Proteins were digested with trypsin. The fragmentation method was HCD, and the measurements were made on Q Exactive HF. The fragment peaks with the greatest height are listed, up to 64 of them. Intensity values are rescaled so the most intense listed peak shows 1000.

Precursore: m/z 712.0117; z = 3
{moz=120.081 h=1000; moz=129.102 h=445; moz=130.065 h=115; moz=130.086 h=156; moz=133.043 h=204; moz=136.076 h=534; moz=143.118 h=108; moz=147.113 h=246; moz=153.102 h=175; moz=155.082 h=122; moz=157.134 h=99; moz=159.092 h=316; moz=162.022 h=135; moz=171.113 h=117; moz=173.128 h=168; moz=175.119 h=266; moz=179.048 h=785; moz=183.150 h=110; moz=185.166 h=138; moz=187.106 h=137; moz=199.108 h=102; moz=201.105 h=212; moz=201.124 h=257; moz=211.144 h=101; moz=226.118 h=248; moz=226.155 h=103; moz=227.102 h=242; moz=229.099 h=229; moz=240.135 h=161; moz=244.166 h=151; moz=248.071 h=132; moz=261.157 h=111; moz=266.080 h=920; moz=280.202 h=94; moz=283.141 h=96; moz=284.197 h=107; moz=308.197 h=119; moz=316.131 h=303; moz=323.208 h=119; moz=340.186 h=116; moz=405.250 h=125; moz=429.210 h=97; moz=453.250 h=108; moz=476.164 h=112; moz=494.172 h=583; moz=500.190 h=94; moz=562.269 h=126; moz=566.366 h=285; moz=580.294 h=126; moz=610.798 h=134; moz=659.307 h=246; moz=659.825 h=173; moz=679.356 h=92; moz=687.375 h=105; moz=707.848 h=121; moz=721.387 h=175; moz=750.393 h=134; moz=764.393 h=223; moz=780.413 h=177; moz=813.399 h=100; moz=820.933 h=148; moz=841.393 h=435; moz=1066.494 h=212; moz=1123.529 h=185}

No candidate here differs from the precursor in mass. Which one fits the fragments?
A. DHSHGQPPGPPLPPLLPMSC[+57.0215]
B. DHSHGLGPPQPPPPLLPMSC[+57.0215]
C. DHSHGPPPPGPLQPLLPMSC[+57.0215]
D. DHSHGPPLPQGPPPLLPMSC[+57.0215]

DHSHGPPLPQGPPPLLPMSC[+57.0215], choice D.

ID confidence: very strong
Fragment ions:
mz,ion
133.043,imm. C(cam)
179.048,y1
248.071,y2-H2O
266.080,y2
283.141,internal-PQG
308.197,internal-PPL
316.131,b6++
405.250,internal-PPLP
476.164,y4-H2O
494.172,y4
562.269,b11++
610.798,b12++
707.848,b14++
764.393,b15++
813.399,a8
820.933,b16++
841.393,b8
1066.494,b10
1123.529,b11